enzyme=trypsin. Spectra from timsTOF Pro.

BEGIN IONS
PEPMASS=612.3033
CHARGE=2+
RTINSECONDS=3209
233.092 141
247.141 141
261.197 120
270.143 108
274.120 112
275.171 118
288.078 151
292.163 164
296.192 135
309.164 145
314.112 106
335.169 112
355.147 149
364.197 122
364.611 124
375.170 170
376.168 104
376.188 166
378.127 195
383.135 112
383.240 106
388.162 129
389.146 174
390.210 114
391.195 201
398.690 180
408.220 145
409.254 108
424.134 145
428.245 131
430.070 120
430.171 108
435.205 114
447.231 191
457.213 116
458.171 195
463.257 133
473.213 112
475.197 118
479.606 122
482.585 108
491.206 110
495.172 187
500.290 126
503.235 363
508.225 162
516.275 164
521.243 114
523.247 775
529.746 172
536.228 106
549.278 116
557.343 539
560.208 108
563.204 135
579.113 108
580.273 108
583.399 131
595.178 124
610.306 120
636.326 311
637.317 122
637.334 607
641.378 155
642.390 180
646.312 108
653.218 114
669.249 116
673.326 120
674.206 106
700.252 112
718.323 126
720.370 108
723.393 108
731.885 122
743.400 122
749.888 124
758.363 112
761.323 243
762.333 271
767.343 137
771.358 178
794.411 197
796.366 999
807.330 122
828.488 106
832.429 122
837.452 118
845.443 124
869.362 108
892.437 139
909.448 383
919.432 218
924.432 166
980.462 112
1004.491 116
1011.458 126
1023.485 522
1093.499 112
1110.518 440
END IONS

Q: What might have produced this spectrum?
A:
* LSNLC(+57.02)IDFNK: 0.99

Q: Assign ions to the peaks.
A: {"y6+": 796.366, "y4+": 523.247, "y8+": 1023.485, "y9+": 1110.518, "y7+": 909.448, "y8-H2O++": 503.235, "y5+": 636.326, "y3-NH3+": 391.195, "y6++": 398.690, "internal C(+57.02)ID": 389.146, "y3+": 408.220, "y7-NH3+": 892.437, "b4+": 428.245, "internal NLC(+57.02)": 388.162, "internal SNLC(+57.02)": 475.197, "y3-H2O+": 390.210, "y9-NH3+": 1093.499}

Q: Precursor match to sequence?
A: The calculated m/z comes out at 612.3081, for an error of -7.8 ppm.